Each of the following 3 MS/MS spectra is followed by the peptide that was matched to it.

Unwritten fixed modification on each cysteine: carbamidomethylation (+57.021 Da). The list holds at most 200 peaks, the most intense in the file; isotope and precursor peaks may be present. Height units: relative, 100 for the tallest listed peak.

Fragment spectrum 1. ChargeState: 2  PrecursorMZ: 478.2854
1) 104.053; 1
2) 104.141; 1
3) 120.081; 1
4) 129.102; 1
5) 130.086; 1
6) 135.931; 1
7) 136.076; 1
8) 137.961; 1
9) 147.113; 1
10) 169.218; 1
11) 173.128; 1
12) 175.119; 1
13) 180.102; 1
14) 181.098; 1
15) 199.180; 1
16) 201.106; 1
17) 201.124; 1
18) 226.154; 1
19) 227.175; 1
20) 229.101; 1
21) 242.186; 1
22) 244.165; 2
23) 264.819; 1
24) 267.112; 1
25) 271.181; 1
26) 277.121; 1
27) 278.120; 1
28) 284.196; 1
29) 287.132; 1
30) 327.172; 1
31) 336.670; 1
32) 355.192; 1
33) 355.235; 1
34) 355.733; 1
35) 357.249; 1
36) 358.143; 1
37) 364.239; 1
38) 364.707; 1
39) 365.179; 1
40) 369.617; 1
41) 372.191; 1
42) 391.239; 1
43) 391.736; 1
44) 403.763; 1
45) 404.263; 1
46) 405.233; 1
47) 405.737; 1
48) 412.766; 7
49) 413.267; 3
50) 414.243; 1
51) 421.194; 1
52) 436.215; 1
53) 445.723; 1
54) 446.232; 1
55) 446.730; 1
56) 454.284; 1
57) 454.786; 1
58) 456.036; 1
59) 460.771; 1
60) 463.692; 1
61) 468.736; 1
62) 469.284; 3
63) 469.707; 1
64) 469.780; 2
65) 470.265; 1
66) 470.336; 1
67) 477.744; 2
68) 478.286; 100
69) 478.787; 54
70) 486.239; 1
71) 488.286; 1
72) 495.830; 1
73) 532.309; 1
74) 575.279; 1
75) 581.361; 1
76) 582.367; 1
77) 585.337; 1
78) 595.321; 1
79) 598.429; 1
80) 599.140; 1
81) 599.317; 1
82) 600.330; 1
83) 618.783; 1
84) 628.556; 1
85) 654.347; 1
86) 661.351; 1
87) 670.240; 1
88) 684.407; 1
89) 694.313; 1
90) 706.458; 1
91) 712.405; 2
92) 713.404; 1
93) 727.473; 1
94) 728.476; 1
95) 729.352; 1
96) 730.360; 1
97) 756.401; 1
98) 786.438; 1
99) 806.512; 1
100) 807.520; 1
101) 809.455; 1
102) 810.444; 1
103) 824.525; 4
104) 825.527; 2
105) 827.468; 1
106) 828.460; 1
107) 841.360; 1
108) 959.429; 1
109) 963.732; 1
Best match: MPEKILPK - 0.99
Observed mass: 954.556 Da
Assignments: 147.113 = y1 +K; 244.165 = y2 +P; 357.249 = y3 +L; 470.336 = y4 +I; 598.429 = y5 +K; 727.473 = y6 +E; 364.239 = y6++; 824.525 = y7 +P; 412.766 = y7++; 229.101 = b2 +MP; 358.143 = b3 +E; 486.239 = b4 +K; 599.317 = b5 +I; 712.405 = b6 +L; 809.455 = b7 +P; 405.233 = b7++; 129.102 = y1-H2O; 130.086 = y1-NH3; 226.154 = y2-H2O; 355.235 = y6-H2O++; 806.512 = y7-H2O; 403.763 = y7-H2O++; 201.106 = a2; 684.407 = a6; 469.284 = precursor-H2O++; 478.286 = precursor++; 199.180 = IL-CO internal; 227.175 = IL internal; 242.186 = KI internal; 581.361 = PEKIL internal; 104.053 = immonium M; 355.733 = y6-H2O++ iso1; 404.263 = y7-H2O++ iso1; 405.737 = b7++ iso1; 413.267 = y7++ iso1; 478.787 = precursor++ iso1; 582.367 = PEKIL internal iso1; 713.404 = b6 iso1; 728.476 = y6 iso1; 807.520 = y7-H2O iso1; 825.527 = y7 iso1

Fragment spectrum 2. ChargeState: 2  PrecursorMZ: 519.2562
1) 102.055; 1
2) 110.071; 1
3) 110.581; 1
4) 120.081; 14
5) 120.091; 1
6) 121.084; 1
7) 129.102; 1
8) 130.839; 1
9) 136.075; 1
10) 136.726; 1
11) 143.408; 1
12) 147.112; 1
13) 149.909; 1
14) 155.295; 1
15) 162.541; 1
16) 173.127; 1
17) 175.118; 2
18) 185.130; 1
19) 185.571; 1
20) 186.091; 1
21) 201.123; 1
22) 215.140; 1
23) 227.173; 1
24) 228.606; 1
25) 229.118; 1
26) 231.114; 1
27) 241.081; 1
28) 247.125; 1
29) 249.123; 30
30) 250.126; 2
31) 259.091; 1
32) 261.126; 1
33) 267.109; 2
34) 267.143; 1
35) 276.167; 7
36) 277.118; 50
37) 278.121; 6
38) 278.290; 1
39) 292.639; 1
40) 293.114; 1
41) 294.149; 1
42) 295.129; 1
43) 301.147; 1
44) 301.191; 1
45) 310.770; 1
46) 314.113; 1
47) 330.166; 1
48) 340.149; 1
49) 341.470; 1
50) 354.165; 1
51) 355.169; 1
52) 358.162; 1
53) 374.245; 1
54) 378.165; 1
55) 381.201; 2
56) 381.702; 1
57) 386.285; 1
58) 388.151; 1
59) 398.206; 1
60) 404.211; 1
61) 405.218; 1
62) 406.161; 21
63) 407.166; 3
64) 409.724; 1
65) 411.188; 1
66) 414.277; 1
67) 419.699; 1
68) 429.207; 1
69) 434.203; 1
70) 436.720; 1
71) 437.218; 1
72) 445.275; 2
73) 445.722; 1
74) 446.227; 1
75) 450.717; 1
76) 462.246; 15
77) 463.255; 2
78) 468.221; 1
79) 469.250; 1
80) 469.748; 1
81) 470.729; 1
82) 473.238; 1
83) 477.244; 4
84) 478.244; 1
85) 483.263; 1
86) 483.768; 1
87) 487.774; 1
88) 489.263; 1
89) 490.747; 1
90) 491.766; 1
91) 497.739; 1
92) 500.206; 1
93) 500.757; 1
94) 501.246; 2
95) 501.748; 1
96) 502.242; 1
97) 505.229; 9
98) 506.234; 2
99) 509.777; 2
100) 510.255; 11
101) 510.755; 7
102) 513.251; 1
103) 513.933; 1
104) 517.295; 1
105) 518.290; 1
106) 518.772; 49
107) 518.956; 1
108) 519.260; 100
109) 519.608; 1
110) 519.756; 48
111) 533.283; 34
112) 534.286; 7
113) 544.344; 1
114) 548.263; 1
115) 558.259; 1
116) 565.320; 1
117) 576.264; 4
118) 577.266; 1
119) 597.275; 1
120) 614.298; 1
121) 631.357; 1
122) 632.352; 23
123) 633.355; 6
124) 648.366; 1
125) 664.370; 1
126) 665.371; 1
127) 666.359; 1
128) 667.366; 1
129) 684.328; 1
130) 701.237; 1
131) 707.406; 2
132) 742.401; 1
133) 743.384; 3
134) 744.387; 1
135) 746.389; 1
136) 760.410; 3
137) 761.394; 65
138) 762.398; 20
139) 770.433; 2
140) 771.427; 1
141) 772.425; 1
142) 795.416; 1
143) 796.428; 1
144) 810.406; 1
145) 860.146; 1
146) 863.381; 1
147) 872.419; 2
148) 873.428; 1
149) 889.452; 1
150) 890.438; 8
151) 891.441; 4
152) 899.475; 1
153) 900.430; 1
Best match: FEEVAWTR - 0.99
Observed mass: 1036.498 Da
Assignments: 175.118 = y1 +R; 276.167 = y2 +T; 462.246 = y3 +W; 533.283 = y4 +A; 267.143 = y4++; 632.352 = y5 +V; 761.394 = y6 +E; 381.201 = y6++; 890.438 = y7 +E; 445.722 = y7++; 277.118 = b2 +FE; 406.161 = b3 +E; 505.229 = b4 +V; 576.264 = b5 +A; 743.384 = y6-H2O; 872.419 = y7-H2O; 436.720 = y7-H2O++; 388.151 = b3-H2O; 558.259 = b5-H2O; 249.123 = a2; 378.165 = a3; 510.255 = precursor-H2O++; 519.260 = precursor++; 201.123 = EV-CO internal; 229.118 = EV internal; 241.081 = EE-H2O internal; 259.091 = EE internal; 340.149 = EEV-H2O internal; 358.162 = EEV internal; 102.055 = immonium E; 120.081 = immonium F; 121.084 = immonium F iso1; 250.126 = a2 iso1; 278.121 = b2 iso1; 381.702 = y6++ iso1; 407.166 = b3 iso1; 437.218 = y7-H2O++ iso1; 446.227 = y7++ iso1; 506.234 = b4 iso1; 510.755 = precursor-H2O++ iso1; 519.756 = precursor++ iso1; 534.286 = y4 iso1; 577.266 = b5 iso1; 633.355 = y5 iso1; 744.387 = y6-H2O iso1; 762.398 = y6 iso1; 873.428 = y7-H2O iso1; 891.441 = y7 iso1

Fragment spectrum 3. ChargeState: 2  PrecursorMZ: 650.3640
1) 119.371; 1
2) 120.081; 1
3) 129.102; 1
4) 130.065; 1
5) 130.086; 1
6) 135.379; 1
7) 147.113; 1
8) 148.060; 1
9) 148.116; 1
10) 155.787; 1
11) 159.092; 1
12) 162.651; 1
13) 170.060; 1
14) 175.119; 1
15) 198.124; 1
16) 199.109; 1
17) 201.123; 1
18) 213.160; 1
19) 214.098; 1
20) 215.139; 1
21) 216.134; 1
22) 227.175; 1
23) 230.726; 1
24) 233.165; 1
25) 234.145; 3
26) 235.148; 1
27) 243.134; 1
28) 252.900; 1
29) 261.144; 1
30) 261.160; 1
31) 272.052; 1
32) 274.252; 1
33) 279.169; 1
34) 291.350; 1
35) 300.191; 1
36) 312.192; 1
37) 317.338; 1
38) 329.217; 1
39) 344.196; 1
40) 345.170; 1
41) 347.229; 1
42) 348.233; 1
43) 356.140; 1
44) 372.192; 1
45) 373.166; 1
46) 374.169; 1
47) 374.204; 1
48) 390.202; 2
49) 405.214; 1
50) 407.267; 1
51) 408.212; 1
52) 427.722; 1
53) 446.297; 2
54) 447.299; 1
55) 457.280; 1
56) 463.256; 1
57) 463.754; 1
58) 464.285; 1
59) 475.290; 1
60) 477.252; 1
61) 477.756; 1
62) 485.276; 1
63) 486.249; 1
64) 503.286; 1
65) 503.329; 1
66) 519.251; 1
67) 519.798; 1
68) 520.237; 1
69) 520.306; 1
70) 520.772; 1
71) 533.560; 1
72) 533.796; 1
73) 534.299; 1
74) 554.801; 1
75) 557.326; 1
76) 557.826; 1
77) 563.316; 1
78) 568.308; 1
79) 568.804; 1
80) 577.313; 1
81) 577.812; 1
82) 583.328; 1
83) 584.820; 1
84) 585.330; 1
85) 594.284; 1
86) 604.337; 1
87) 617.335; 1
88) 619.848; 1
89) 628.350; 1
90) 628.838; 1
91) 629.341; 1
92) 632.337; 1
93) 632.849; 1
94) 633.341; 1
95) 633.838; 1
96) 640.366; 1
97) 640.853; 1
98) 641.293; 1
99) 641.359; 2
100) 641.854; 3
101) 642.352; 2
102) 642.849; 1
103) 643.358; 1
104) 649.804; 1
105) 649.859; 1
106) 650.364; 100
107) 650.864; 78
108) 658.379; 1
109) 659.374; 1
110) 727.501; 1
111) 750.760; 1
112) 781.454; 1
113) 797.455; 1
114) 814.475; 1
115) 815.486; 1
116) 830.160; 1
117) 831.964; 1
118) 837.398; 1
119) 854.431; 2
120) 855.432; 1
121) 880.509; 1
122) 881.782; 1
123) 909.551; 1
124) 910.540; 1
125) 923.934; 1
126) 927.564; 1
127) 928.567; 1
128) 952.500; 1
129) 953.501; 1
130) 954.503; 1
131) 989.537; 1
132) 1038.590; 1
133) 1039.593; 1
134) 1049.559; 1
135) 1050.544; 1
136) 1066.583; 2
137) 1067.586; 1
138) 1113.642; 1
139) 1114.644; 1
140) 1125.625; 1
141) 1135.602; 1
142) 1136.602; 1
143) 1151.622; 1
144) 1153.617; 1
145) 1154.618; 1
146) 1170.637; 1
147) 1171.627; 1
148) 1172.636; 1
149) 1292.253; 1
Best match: WWLRPDVLSK - 0.99
Observed mass: 1298.713 Da
Assignments: 147.113 = y1 +K; 234.145 = y2 +S; 347.229 = y3 +L; 446.297 = y4 +V; 658.379 = y6 +PD; 814.475 = y7 +R; 927.564 = y8 +L; 464.285 = y8++; 1113.642 = y9 +W; 557.326 = y9++; 373.166 = b2 +WW; 486.249 = b3 +L; 854.431 = b6 +RPD; 427.722 = b6++; 953.501 = b7 +V; 477.252 = b7++; 1066.583 = b8 +L; 533.796 = b8++; 1153.617 = b9 +S; 577.313 = b9++; 129.102 = y1-H2O; 130.086 = y1-NH3; 216.134 = y2-H2O; 329.217 = y3-H2O; 640.366 = y6-H2O; 797.455 = y7-NH3; 909.551 = y8-H2O; 910.540 = y8-NH3; 837.398 = b6-NH3; 1049.559 = b8-NH3; 1135.602 = b9-H2O; 568.308 = b9-H2O++; 568.804 = b9-NH3++; 345.170 = a2; 1038.590 = a8; 1125.625 = a9; 641.359 = precursor-H2O++; 641.854 = precursor-NH3++; 650.364 = precursor++; 201.123 = LS internal; 213.160 = VL internal; 300.191 = VLS internal; 159.092 = immonium W; 148.116 = y1 iso1; 235.148 = y2 iso1; 348.233 = y3 iso1; 374.169 = b2 iso1; 447.299 = y4 iso1; 477.756 = b7++ iso1; 534.299 = b8++ iso1; 557.826 = y9++ iso1; 577.812 = b9++ iso1; 642.352 = precursor-NH3++ iso1; 642.849 = precursor-NH3++ iso2; 650.864 = precursor++ iso1; 815.486 = y7 iso1; 855.432 = b6 iso1; 928.567 = y8 iso1; 954.503 = b7 iso1; 1039.593 = a8 iso1; 1067.586 = b8 iso1; 1114.644 = y9 iso1; 1136.602 = b9-H2O iso1; 1154.618 = b9 iso1

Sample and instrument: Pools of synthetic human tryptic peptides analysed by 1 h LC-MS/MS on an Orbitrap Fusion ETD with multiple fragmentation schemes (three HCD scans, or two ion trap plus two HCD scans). Sample conditions: run type: standard. Fragmentation | HCD. No biological sample was used; the peptides were synthesised.